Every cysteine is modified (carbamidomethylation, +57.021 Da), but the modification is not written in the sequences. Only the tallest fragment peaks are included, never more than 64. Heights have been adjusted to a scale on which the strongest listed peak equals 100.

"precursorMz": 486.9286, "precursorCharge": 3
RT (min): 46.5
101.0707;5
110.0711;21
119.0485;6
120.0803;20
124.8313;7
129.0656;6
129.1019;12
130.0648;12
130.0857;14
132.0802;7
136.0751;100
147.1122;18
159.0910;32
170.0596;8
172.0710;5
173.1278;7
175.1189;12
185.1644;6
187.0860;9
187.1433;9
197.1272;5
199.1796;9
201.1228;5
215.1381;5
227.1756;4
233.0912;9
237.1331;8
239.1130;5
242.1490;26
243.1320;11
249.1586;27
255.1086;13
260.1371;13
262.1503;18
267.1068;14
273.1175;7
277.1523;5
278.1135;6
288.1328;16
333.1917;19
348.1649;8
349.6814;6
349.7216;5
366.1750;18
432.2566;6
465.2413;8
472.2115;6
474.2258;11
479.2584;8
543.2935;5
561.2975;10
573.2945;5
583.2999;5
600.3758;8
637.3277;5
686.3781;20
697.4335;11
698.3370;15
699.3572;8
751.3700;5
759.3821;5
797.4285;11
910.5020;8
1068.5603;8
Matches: {"IYNGTLVHEVWK": 0.99}
Molecular formula: C69H103N17O18
Intensity explained: 49%
Source protein: Protein-glutamine gamma-glutamyltransferase E (TGM3, Q08188)
Residues: 525-536
Peak annotations: 136.0751 [immonium Y], 159.0910 [immonium W], 249.1586 [a2], 110.0711 [immonium H], 333.1917 [y2], 366.1750 [internal VHE], 147.1122 [y1], 130.0857 [y1-NH3], 255.1086 [internal NGT-H2O], 129.1019 [y1-H2O], 797.4285 [y6], 561.2975 [y4], 465.2413 [internal VHEV], 479.2584 [internal LVHE], 348.1649 [internal VHE-H2O], 910.5020 [y7], 1068.5603 [y9], 273.1175 [internal NGT], 432.2566 [y3], 349.6814 [y5^2+], 277.1523 [b2], 583.2999 [y10-NH3^2+], 543.2935 [y4-H2O]

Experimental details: Sample organism: Homo sapiens. Proteins were digested with trypsin. Spectra were acquired by HCD fragmentation; the instrument was Q Exactive.